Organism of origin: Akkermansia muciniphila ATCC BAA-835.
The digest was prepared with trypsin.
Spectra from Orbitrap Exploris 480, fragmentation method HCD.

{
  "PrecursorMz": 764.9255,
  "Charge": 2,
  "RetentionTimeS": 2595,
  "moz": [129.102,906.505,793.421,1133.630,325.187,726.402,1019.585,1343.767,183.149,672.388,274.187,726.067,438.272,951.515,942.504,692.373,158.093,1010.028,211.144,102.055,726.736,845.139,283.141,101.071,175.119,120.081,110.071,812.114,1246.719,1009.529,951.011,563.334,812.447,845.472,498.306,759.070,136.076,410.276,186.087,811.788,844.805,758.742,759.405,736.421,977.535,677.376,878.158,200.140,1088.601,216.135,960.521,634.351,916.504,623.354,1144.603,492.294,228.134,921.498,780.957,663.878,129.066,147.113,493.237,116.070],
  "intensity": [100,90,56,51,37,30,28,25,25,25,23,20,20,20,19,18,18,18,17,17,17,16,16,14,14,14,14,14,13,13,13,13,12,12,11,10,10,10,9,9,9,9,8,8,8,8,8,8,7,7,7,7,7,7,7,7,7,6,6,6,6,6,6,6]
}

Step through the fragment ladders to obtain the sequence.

A neutral mass of 1527.836 Da follows from the precursor at m/z 764.9255 with charge 2+.

For the y series, read from the C-terminus and start from water plus a proton (19.018):
y1 175.119: +156.101 = R
y(n) 492.294: +317.175 = a stretch of undetermined residues
y(n) 563.334: +71.040 = A
y(n) 692.373: +129.039 = E
y(n) 793.421: +101.048 = T
y(n) 906.505: +113.084 = L/I
y(n) 1019.585: +113.080 = L/I
y(n) 1133.630: +114.045 = N
y(n) 1246.719: +113.089 = L/I
y(n) 1343.767: +97.048 = P
Delta mass, final y ion to intact peptide (MH+): 185.08 = a mass that would fit A + N, or G + Q

b series | from N-terminus | start H+ (1.007):
b2 186.087: +185.080 = a mass that would fit A + N, or G + Q
b3 283.141: +97.054 = P
b(n) 623.354: +340.213 = a stretch of undetermined residues

Combined: [gap 185.080]PLNLLTEA[gap 317.175]R. These steps give only the mass of each gap. I and L are not distinguished.

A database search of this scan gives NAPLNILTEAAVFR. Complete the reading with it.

185.080: NA, 185.080 by calculation
317.175: AVF, 317.174 by calculation
Whole peptide: calculated 1527.841 Da, measured 1527.836.

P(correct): 0.99
Peak labels:
m/z 175.119: y1
m/z 492.294: y4
m/z 563.334: y5
m/z 692.373: y6
m/z 793.421: y7
m/z 906.505: y8
m/z 1019.585: y9
m/z 1133.630: y10
m/z 1246.719: y11
m/z 1343.767: y12
m/z 672.388: y12++
m/z 186.087: b2
m/z 283.141: b3
m/z 623.354: b6
m/z 663.878: y12-NH3++
m/z 493.237: b5-NH3
m/z 158.093: a2
m/z 325.187: internal PLN
m/z 438.272: internal PLNI
m/z 102.055: imm E
m/z 120.081: imm F